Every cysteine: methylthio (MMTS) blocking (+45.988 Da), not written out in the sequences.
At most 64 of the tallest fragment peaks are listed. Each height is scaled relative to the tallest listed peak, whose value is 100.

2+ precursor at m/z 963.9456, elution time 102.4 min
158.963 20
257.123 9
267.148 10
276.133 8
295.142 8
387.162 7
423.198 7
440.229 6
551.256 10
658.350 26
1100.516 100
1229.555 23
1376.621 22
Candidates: {"FFQQFEPSEEPTSPTR": "probable, 90%"}
Elemental formula: C87H123N21O29
Mass error: -1.5 ppm
Matched intensity: 87%
Bonds covered: 6 of 15
Residues whose order the peaks leave open: P7-E10, P11-R16
Assignments: 658.350 y6, 1100.516 y10, 1229.555 y11, 1376.621 y12, 295.142 b2, 423.198 b3, 551.256 b4, 267.148 a2, 257.123 internal QQ, 276.133 internal FQ

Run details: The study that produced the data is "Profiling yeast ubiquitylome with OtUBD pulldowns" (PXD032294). Biological source: Saccharomyces cerevisiae. Sample conditions: material: whole cell lysate, affinity pulldown eluate; medium: YPD; time: mid-exponential phase. Protease used: trypsin. Measured on Q Exactive.